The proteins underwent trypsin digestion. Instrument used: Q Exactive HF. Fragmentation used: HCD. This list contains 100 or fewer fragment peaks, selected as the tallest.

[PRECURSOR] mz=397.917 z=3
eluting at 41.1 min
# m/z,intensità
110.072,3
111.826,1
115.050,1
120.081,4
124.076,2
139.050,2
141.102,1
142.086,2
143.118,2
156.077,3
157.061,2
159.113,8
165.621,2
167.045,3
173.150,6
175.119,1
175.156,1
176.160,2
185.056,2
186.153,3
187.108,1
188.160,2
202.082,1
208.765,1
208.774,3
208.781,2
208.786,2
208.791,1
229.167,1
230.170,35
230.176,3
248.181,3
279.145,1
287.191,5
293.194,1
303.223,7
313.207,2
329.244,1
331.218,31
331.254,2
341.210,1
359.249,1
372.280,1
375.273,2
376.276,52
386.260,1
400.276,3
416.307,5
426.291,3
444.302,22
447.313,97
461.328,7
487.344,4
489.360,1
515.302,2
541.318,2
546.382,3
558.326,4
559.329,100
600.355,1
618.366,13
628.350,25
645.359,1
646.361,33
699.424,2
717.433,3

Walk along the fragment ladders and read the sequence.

Given a precursor m/z of 397.917 and a charge of 3+, the neutral mass equals 1190.729 Da.

From the C-terminus, the y series, with water plus one proton (19.018) as its origin:
y1 376.276: +357.258 = K(+229.16)
y2 447.313: +71.037 = A
y3 546.382: +99.069 = V
Mass difference, last y ion to MH+: 645.35 = an open gap

The b ladder begins at 1.007 (a proton) and is read from the N-terminus:
b1 331.218: +330.211 = T with the terminal +229.16
b2 444.302: +113.084 = L/I
b3 559.329: +115.027 = D
b4 646.361: +87.032 = S
(MH+ - H2O) less the final b ion: 527.36 = an open gap

The peptide comes out as (+229.16)-TLDSVAK(+229.16), calculated mass 1190.728 Da. Note that the steps do not separate L from I.

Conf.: 99%
Explained peaks: y1 376.28; y2 447.31; y3 546.38; b1 331.22; b2 444.30; b3 559.33; b4 646.36; y1-NH3 359.25; b2-H2O 426.29; b3-H2O 541.32; b4-H2O 628.35; a1 303.22; a2 416.31; a4 618.37; internal SV-CO 159.11; internal SV 187.11; intact tag 230.17